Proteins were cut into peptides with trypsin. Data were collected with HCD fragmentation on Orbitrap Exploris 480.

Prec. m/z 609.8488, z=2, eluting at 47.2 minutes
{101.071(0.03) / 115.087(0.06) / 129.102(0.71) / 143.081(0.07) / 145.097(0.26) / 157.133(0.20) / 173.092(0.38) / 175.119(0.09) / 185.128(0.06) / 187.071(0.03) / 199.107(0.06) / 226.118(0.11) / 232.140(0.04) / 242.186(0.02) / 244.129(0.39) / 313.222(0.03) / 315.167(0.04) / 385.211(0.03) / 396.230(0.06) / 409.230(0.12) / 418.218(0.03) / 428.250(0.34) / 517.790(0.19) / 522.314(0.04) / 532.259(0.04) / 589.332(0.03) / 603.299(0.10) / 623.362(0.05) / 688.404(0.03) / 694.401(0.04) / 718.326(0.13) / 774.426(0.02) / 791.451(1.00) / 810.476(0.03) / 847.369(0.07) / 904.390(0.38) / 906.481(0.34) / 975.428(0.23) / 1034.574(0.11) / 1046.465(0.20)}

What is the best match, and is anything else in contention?
1. AIKDPATLPHR | confident, 99%

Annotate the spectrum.
- y7, 791.451
- int KD, 244.129
- int AT, 173.092
- y8, 906.481
- b4, 428.250
- int AT-CO, 145.097
- a2, 157.133
- y9++, 517.790
- y3, 409.230
- y9, 1034.574
- y1, 175.119
- b2, 185.128
- y7++, 396.230
- y5, 623.362
- y6, 694.401
- y4, 522.314
- b3, 313.222
- b8, 810.476
- y7-NH3, 774.426
- int IK, 242.186

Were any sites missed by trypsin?
Yes, 1: after K3.

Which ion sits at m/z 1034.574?
It is y9 at m/z 1034.574: the last 9 residues (KDPATLPHR), charge 1+.

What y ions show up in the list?
y1, y3, y4, y5, y6, y7, y8 and y9.